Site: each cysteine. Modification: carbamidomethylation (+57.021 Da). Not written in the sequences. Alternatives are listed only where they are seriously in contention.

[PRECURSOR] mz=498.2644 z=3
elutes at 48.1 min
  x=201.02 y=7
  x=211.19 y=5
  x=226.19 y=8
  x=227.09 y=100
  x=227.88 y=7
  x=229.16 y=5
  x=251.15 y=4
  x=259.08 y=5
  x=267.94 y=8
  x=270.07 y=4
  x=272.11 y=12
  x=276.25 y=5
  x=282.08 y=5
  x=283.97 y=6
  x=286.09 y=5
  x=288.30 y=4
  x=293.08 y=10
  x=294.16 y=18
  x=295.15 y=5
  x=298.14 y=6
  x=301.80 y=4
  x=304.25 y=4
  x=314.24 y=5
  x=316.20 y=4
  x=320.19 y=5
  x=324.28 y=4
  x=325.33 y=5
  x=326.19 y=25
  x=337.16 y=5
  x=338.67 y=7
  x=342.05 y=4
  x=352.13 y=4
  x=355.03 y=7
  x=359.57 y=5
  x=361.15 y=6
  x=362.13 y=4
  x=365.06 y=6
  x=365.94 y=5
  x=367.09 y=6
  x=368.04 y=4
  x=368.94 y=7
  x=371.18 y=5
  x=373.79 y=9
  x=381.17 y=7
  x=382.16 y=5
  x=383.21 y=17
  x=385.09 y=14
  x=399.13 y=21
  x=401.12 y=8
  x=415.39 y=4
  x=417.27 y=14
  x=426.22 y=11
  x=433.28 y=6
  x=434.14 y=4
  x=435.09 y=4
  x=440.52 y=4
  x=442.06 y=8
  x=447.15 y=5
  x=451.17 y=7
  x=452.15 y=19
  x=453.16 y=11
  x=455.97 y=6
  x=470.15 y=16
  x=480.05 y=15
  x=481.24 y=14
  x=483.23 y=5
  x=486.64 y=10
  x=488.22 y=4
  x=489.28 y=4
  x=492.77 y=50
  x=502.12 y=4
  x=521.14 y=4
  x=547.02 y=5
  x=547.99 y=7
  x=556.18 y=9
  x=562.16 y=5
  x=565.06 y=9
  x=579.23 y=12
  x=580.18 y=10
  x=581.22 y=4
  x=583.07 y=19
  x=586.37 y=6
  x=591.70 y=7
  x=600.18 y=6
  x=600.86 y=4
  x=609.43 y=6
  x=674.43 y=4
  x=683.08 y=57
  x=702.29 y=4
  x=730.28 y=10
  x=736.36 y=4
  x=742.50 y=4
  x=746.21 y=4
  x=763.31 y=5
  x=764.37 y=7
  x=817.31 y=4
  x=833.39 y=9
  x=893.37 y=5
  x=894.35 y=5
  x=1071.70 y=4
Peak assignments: 294.16 -> y2, 365.06 -> y3, 452.15 -> y4, 227.09 -> y4²⁺, 583.07 -> y5, 730.28 -> y6, 817.31 -> y7, 683.08 -> y11²⁺, 579.23 -> b4, 763.31 -> b6, 521.14 -> b8²⁺, 259.08 -> b2-NH3, 556.18 -> b9-NH3²⁺ or b9-H2O²⁺, 565.06 -> b9²⁺ or y5-H2O
Top candidate: KFRFPSFMSAFK (99%)
Modified residues: none; Theoretical neutral mass: 1491.7697 Da; Error: +1.1 ppm; Backbone bonds with an ion: 8 of 11; Precursor neutral mass: 1491.771 Da; Order not shown by the fragments: F2-F4, F11-K12

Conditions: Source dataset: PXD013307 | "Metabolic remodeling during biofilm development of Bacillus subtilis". Biological source: Bacillus subtilis subsp. subtilis NCIB 3610 = ATCC 6051 = DSM 10. The sample: strain: NCIB 3610; material: pellicle biofilm cells; time: 32 h. For digestion, trypsin was used. MS/MS fragmentation: HCD. Fragment tolerance: 0.5 m/z.